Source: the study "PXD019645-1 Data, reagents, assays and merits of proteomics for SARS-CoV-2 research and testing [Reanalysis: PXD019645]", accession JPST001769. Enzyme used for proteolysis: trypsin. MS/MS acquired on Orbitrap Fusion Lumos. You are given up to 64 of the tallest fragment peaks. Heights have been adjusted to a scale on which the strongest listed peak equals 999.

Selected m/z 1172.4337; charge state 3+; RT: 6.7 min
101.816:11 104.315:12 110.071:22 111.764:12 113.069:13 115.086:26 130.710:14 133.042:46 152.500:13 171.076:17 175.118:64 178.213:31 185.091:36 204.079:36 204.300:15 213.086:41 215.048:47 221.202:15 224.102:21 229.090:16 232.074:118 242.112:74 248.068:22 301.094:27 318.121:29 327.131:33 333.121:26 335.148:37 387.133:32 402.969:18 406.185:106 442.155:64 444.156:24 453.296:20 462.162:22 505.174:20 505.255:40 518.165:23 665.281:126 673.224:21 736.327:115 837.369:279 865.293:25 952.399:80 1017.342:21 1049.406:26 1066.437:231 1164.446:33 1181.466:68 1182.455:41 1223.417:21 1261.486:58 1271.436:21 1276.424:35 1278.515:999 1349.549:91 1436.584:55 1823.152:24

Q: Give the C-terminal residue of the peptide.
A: The residue is arginine (R).

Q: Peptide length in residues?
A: Peptide length = 30 residues.

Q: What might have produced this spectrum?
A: AC[+57.0215]TENNEC[+57.0215]C[+57.0215]HPEC[+57.0215]LGSC[+57.0215]SAPDNDTAC[+57.0215]VAC[+57.0215]R
Certainty: secure, 99%

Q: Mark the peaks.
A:
mz,ion
175.118,y1
335.148,y2
406.185,y3
505.255,y4
665.281,y5
736.327,y6
837.369,y7
952.399,y8
1066.437,y9
1181.466,y10
1278.515,y11
1349.549,y12
1436.584,y13
232.074,b2
333.121,b3
462.162,b4
1276.424,b10
318.121,y2-NH3
1049.406,y9-NH3
1164.446,y10-NH3
1261.486,y11-NH3
444.156,b4-H2O
673.224,b6-NH3
204.079,a2
185.091,int PD-CO
213.086,int PD
229.090,int NN
248.068,int SC[+57.0215]
327.131,int PDN
387.133,int PEC[+57.0215]
442.155,int PDND
518.165,int NNEC[+57.0215]
110.071,imm(H)
133.042,imm(C(cam))

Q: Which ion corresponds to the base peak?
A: Peak m/z 1278.515 -> y11: the last 11 residues (PDNDTACVACR), charge 1+.

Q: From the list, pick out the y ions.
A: y1, y2, y3, y4, y5, y6, y7, y8, y9, y10, y11, y12 and y13.

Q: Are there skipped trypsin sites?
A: Zero missed sites.